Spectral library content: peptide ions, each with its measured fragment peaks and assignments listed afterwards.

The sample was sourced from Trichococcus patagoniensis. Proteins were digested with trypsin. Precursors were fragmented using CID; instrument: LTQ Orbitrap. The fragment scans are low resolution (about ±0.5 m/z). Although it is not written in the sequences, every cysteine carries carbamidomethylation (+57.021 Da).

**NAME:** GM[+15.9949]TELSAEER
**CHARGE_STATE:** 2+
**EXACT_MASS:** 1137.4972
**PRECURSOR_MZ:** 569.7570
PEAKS
175.05[1] "y1"
205.06[3] "b2"
304.19[3] "y2"
306.06[2]
417.05[3] "b4-H2O"
433.38[3] "y3"
435.16[3] "b4"
458.70[1]
504.13[4] "y4"
520.27[4] "a5"
528.72[2]
530.14[6] "b5-H2O"
537.78[4]
538.97[2]
547.81[10]
548.52[3]
551.22[3]
551.93[5]
560.58[100] "p-H2O 2+"
561.56[2]
591.40[10] "y5"
617.31[1]
635.12[3] "b6"
688.34[1]
704.37[7] "y6"
706.21[2] "b7"
748.36[1]
817.15[1]
833.31[4] "y7"
835.34[1] "b8"
916.54[3] "y8-H2O"
934.38[11] "y8"
949.67[1]
964.34[2] "b9"
Match probability: 0.99

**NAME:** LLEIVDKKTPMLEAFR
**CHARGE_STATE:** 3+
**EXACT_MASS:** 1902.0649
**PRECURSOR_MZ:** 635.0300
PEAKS
226.98[8] "b2"
242.64[5]
322.29[4] "y2"
333.05[8]
356.11[9] "b3"
393.26[13] "y3"
402.06[7]
432.25[29] "y7 2+"
442.77[7]
469.02[12]
471.18[5]
473.80[24]
482.54[7]
489.41[6]
502.47[4]
511.70[5] "b9-H2O 2+"
520.80[15] "b9 2+"
522.33[11] "y4"
534.63[5]
553.60[19]
559.53[21]
560.13[8]
561.45[6]
570.20[8]
584.51[5]
590.39[13]
591.57[6]
597.14[12]
599.40[13]
601.73[12]
610.95[29] "y10 2+"
611.89[6]
616.72[27]
617.59[10]
618.38[9]
620.17[9]
620.86[9]
625.51[16]
668.28[10] "y11 2+"
683.08[9]
696.38[5]
712.98[8]
717.88[29] "y12 2+"
718.65[9]
731.07[5]
765.37[9]
774.48[34] "y13 2+"
798.19[9]
802.03[6]
812.07[5]
814.47[7]
830.03[27] "y14-H2O 2+"
839.01[100] "y14 2+"
863.40[31] "y7"
895.56[9] "y15 2+"
913.33[5]
939.45[32] "b8"
946.34[5]
964.53[9] "y8"
1004.29[7]
1036.65[5]
1040.51[20] "b9"
1041.42[4] "b9 M+1"
1054.82[9]
Match probability: 0.99